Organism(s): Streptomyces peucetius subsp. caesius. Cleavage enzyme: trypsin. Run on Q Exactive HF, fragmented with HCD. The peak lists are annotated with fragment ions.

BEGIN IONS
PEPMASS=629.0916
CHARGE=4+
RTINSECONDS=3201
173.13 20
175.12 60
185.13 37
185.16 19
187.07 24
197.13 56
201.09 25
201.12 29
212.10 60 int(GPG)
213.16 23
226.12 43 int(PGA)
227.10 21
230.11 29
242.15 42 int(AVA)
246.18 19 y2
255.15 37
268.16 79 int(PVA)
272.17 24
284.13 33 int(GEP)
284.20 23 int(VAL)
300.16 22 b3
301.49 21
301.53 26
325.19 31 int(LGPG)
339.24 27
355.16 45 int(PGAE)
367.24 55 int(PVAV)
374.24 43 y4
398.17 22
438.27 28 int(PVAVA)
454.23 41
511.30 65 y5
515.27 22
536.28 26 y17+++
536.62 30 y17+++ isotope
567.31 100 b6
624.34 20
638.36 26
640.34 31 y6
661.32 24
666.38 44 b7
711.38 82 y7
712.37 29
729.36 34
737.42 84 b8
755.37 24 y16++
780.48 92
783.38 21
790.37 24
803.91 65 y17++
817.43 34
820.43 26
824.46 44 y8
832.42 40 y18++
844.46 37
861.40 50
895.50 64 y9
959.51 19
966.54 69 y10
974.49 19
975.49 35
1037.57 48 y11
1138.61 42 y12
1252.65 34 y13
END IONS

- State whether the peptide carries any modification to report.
  No reportable modification.

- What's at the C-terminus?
  K, lysine.

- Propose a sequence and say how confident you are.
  {"IGEPVAVALGPGAENTAAALAEHGAVK": "99%"}

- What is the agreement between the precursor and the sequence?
  Theoretical m/z 629.0894; mass error +3.5 ppm.

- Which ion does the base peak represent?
  m/z 567.31 is identified as b6, representing the first 6 residues (IGEPVA), charge 1+.

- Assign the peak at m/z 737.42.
  The m/z 737.42 peak is b8, meaning the first 8 residues (IGEPVAVA), charge 1+.